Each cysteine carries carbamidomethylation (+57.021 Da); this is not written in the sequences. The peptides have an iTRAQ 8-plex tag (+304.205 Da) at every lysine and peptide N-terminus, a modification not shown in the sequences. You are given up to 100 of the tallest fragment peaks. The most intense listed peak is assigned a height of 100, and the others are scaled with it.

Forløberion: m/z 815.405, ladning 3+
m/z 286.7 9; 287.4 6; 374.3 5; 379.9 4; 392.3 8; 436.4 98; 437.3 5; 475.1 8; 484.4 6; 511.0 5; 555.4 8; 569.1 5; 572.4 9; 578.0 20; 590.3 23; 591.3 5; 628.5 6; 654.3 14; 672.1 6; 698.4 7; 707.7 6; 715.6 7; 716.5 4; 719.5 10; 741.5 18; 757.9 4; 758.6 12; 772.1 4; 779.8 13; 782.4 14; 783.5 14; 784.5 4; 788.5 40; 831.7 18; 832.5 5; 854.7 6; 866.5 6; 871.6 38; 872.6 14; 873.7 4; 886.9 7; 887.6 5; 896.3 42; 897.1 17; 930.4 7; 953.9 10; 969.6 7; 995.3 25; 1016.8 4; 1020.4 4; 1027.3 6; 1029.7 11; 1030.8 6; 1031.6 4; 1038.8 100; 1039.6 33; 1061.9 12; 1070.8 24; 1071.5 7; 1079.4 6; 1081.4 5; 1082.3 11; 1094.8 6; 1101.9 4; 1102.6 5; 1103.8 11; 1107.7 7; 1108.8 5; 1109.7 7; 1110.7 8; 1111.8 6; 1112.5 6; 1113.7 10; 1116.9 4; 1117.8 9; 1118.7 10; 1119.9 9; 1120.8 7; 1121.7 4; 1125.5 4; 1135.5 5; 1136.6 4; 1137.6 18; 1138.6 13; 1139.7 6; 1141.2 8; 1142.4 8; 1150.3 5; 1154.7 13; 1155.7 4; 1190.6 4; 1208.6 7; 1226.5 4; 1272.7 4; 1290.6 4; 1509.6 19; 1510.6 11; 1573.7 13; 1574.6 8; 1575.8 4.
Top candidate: SM(ox)DEFTASTPADLGEAGRLR (confidence 99%)
Modified residues: oxidation on M2
Chemical formula: C95[13C]7H166N29[15N]O37S
Theoretical neutral mass: 2443.1956 Da
Backbone bonds with an ion: 11 of 19
Identified fragments: 572.4 -> y5 | 286.7 -> y5++ | 758.6 -> y7 | 871.6 -> y8 | 436.4 -> y8++ | 1154.7 -> y11 | 578.0 -> y11++ | 628.5 -> y12++ | 672.1 -> y13++ | 757.9 -> y15++ | 831.7 -> y16++ | 896.3 -> y17++ | 953.9 -> y18++ | 1027.3 -> y19++ | 392.3 -> b1 | 654.3 -> b3 | 930.4 -> b5 | 1102.6 -> b7 | 1290.6 -> b9 | 1573.7 -> b12 | 484.4 -> y4-NH3 | 741.5 -> y7-NH3 | 969.6 -> y9-NH3 | 1137.6 -> y11-NH3 | 1272.7 -> b9-H2O | 1138.6 -> y11-NH3 M+1 | 1155.7 -> y11 M+1 | 1574.6 -> b12 M+1

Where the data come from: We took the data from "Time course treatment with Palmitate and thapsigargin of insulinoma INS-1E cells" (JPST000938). The sample derives from Rattus rattus. Experimental condition: material: INS-1E insulinoma cells; strain: INS-1E. Enzymatic digestion was performed using trypsin. Spectra from LTQ Orbitrap Velos, fragmentation method CID. Fragment tolerance: 0.5 m/z.